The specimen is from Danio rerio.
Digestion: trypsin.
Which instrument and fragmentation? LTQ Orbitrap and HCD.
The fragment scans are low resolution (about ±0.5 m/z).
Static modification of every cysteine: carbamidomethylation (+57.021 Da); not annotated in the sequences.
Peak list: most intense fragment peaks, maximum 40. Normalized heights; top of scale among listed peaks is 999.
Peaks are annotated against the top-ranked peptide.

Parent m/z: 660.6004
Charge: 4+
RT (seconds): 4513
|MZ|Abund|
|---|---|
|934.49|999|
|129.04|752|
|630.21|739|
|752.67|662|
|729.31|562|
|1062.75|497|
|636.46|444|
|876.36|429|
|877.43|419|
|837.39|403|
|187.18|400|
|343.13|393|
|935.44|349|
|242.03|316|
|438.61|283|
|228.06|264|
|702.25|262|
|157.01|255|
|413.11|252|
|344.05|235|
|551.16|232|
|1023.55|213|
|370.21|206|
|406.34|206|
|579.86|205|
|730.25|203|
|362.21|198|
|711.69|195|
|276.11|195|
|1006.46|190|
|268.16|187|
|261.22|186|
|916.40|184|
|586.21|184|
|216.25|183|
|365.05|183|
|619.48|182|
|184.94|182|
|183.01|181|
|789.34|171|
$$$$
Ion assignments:
ion	m/z
y4	551.16
y4++	276.11
y7 +PTQ	877.43
y8 +G	934.49
y9 +K	1062.75
y12++ +IQV	702.25
y13++ +T	752.67
b2 +SP	184.94
b4++ +TS	187.18
b6 +QE	630.21
b7 +V	729.31
b8 +M(ox)	876.36
b9 +F	1023.55
b11++ +LT	619.48
b14++ +IQV	789.34
y1-H2O	129.04
y8-H2O	916.40
y11-H2O++	636.46
b3-H2O	268.16
b9-NH3	1006.46
a2	157.01
b7 M+1	730.25
y8 M+1	935.44
Interpretation: SPTSQEVM(ox)FLTIQVKGPTQEFKK
How sure: 0.98
Could also be: nothing close
Chemical formula: C118H191N29O37S | Monoisotopic mass: 2638.3676 Da | Matched intensity: 68% | Source protein: Alpha-2-macroglobulin (A2M, Q7SIH1) | Protein positions: 94-116 | Species: Bos taurus | Residues the ladder does not order: S1-P2, T3-S4, Q5-E6, I12-V14, P17-Q19, E20-K23